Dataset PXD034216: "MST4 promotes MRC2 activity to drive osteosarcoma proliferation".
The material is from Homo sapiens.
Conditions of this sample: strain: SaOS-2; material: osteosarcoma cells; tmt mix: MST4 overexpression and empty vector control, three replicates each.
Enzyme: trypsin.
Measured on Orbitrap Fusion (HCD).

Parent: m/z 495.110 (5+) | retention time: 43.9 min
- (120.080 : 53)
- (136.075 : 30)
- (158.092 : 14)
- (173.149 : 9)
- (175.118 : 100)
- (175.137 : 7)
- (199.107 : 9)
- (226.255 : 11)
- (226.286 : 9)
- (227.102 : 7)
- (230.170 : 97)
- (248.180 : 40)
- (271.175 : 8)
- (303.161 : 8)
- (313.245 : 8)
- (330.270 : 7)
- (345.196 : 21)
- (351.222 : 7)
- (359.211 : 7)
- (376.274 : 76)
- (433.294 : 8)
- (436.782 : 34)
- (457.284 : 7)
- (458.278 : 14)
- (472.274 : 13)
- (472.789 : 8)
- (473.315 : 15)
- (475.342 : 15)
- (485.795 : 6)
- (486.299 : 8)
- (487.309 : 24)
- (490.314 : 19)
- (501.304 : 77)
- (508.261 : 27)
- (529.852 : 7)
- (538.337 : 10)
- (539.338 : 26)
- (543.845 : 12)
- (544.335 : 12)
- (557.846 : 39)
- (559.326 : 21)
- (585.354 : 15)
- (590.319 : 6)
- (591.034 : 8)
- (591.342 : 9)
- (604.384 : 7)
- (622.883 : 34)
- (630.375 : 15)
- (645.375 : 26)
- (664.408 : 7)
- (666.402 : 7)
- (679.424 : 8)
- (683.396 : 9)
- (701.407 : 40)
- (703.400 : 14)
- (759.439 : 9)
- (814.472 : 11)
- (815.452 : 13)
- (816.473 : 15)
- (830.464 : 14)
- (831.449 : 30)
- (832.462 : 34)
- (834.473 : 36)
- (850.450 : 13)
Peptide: [TMT6plex]-AVK[TMT6plex]DELLGEK[TMT6plex]PEVK[TMT6plex]
Confidence: 0.99
Could also be: -
Modifications: a TMT 6/10/11-plex tag on the N-terminus, a TMT 6/10/11-plex tag on K3, a TMT 6/10/11-plex tag on K10 and a TMT 6/10/11-plex tag on K14; Molecular formula: C101[13C]16H199N21[15N]4O31; Share of listed intensity explained: 32%; Backbone bonds with an ion: 9 of 13; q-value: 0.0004; Measured neutral mass: 2470.514 Da; Order taken from the database: A1-D4, G8-E9
Ions assigned: tag ion = 230.17; y4^2 = 351.22; y1 = 376.27; b4^2 = 436.78; y2 = 475.34; b5^2 = 501.30; y5^2 = 529.85; b6^2 = 557.85; b10^3 = 591.03; y3 = 604.38; y7^2 = 622.88; b12^3 = 666.40; y8^2 = 679.42